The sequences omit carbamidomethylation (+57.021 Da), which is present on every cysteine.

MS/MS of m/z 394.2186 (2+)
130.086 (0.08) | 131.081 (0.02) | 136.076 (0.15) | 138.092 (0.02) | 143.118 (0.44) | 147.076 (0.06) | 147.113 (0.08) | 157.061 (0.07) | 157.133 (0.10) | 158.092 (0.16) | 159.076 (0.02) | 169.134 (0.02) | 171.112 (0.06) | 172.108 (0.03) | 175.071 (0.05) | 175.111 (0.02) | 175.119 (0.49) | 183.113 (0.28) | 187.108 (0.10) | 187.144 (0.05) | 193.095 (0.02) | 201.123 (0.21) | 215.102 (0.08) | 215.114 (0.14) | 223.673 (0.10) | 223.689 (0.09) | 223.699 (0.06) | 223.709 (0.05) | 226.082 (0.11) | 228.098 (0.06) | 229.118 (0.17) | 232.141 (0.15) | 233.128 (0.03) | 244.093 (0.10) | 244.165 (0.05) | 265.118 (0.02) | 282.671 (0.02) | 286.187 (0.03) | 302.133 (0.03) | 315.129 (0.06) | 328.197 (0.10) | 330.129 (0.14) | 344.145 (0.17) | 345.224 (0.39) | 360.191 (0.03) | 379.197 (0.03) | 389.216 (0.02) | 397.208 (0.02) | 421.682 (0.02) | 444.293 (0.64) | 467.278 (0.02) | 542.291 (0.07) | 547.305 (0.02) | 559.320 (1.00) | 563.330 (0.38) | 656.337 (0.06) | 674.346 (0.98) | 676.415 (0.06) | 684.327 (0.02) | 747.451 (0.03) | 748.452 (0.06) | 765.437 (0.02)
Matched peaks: 143.118: int(IG-28), 158.092: y1-17, 171.112: int(IG), 175.119: y1, 187.108: int(DV-28), 201.123: a2, 215.102: int(DV), 215.114: y2-17, 229.118: b2, 232.141: y2, 328.197: y3-17, 330.129: int(DDV), 344.145: b3, 345.224: y3, 444.293: y4, 542.291: y5-17, 559.320: y5, 656.337: y6-18, 674.346: y6
Peptide call: LDDVIGR 0.99
PTMs: none
Protein's organism: Cajanus cajan
Precursor neutral mass: 786.423 Da
Order not shown by the fragments: none

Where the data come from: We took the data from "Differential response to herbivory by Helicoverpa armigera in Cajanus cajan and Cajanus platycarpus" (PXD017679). Species sampled: Cajanus cajan. The sample: material: leaf. Cleavage enzyme: trypsin. Instrument | Q Exactive HF.